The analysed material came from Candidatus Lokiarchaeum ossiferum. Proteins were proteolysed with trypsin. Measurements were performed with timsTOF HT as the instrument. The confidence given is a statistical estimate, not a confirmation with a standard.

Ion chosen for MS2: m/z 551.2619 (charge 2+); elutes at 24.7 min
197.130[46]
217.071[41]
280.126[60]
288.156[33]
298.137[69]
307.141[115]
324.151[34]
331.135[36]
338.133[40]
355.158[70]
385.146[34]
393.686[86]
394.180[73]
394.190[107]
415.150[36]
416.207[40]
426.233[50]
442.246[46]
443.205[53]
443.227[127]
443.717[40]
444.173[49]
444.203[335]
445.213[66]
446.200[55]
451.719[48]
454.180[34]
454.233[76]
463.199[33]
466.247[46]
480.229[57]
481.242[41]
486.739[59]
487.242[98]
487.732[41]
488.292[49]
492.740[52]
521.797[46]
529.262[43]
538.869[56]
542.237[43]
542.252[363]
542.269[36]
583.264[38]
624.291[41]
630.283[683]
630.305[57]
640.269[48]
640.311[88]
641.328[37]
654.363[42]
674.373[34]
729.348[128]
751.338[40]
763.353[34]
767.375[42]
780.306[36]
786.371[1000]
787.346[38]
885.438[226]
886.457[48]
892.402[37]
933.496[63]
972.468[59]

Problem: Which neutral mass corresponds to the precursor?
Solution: 1100.509 Da, i.e. (m/z − 1.00728) × 2.

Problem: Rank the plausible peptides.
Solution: ESVGVWHC[Carbamidomethyl]K [almost certain]

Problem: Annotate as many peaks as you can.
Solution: 288.156: a3, 298.137: b3-H2O, 307.141: y2, 355.158: b4-H2O, 393.686: y6++, 442.246: internal VGVW, 443.227: y7++, 444.203: y3, 454.233: b5-H2O, 486.739: y8++, 542.252: prec-H2O++, 630.283: y4, 640.311: b6-H2O, 729.348: y5, 786.371: y6, 885.438: y7, 972.468: y8

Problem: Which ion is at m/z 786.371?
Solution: Assignment for m/z 786.371: y6, i.e. the last 6 residues (GVWHCK), charge 1+.

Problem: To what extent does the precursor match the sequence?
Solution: Computed m/z 551.2609, giving +1.8 ppm error.

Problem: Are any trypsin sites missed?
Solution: No site was missed.